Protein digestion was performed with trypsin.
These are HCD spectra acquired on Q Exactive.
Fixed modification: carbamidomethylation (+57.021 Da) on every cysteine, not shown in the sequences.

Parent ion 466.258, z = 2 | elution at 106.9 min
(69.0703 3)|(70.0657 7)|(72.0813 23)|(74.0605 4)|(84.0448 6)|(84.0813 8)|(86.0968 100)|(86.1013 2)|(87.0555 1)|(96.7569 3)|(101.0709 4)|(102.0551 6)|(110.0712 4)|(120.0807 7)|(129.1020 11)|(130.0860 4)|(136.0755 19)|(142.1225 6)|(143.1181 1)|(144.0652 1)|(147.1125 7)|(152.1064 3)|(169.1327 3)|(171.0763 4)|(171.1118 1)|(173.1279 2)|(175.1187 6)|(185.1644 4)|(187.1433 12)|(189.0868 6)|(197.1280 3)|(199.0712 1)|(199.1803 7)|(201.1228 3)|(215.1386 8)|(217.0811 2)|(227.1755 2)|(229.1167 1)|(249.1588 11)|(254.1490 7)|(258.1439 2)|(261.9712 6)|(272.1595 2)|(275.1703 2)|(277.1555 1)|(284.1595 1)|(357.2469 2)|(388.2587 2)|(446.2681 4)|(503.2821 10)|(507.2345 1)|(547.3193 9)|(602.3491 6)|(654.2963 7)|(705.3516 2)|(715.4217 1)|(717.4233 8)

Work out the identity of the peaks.
72.0813 -> immonium V | 84.0448 -> immonium E-H2O | 84.0813 -> immonium K-NH3 | 86.0968 -> immonium L/I | 101.0709 -> immonium Q | 102.0551 -> a1 | 129.1020 -> y1-H2O | 130.0860 -> y1-NH3 | 147.1125 -> y1 | 173.1279 -> int SI-CO | 189.0868 -> a2 | 199.0712 -> b2-H2O | 201.1228 -> int SI | 217.0811 -> b2 | 229.1167 -> int DL | 258.1439 -> y2-NH3 | 275.1703 -> y2 | 388.2587 -> y3 | 503.2821 -> y4 | 602.3491 -> y5

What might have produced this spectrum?
ESIVDLQK (very high)

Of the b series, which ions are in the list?
b2.

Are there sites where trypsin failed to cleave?
No missed cleavages.